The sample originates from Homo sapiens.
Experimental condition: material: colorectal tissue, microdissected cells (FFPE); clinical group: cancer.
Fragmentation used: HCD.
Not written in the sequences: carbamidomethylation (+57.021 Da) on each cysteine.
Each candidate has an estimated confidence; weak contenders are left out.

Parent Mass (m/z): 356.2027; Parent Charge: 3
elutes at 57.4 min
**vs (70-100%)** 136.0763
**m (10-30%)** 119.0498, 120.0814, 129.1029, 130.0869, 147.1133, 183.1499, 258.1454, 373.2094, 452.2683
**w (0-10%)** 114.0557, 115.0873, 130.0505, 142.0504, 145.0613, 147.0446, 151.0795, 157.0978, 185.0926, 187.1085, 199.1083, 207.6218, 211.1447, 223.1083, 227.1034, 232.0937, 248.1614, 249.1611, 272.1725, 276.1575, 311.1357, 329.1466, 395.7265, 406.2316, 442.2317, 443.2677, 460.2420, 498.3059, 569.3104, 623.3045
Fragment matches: 147.1133: y1; 248.1614: y2; 406.2316: y4; 395.7265: y7^2+; 452.2683: y8^2+; 129.1029: y1-H2O; 130.0869: y1-NH3; 443.2677: y8-H2O^2+; 249.1611: a2; 498.3059: internal-LRLD; 136.0763: immonium Y
Ranking:
1. YLRLDGTTK	secure, 99%
Modifications: none
Elemental formula: C47H79N13O15
Cleavages seen: 5 of 8
Precursor neutral mass: 1065.586 Da
Residues the ladder does not order: R3-D5, G6-T7